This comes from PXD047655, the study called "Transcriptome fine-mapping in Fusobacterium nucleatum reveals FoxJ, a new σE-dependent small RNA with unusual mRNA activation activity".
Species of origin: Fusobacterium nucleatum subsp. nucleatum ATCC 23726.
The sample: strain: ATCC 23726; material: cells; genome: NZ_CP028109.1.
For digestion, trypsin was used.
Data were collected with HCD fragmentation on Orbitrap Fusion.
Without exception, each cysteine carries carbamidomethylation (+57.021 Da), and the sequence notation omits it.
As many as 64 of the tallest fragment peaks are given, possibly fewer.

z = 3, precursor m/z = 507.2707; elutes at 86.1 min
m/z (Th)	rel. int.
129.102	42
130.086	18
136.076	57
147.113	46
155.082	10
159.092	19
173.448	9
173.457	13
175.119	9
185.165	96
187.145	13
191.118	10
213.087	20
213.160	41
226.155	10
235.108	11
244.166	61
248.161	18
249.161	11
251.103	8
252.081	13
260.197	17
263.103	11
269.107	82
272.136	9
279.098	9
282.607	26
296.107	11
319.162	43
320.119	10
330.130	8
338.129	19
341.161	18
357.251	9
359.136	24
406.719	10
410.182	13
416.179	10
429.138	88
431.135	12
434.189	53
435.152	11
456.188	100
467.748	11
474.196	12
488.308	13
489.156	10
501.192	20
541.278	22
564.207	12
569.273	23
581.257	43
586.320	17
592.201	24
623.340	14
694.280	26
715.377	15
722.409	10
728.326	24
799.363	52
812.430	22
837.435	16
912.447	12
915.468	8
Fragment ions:
147.113 y1
129.102 y1-H2O
130.086 y1-NH3
248.161 y2
586.320 b6
837.435 y7
623.340 y5
467.748 y8 2+
722.409 y6
Putative IDs: {"DGKLTAPDVDFLTK": "90%"}
Calculated mass: 1518.7930 Da
Mass error: -1.8 ppm
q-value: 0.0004
From protein: ATP-dependent dethiobiotin synthetase BioD (bioD, Q8RET9)
Precursor neutral mass: 1518.790 Da
Order taken from the database: D1-A6, D10-L12
Probably co-isolated: MHCYIPGWDIPK, 3+, precursor 506.24. Ions: y2 244.166, b2 269.107, y3 357.251, b3 429.138, b4 592.201, y6 715.377, y7 812.430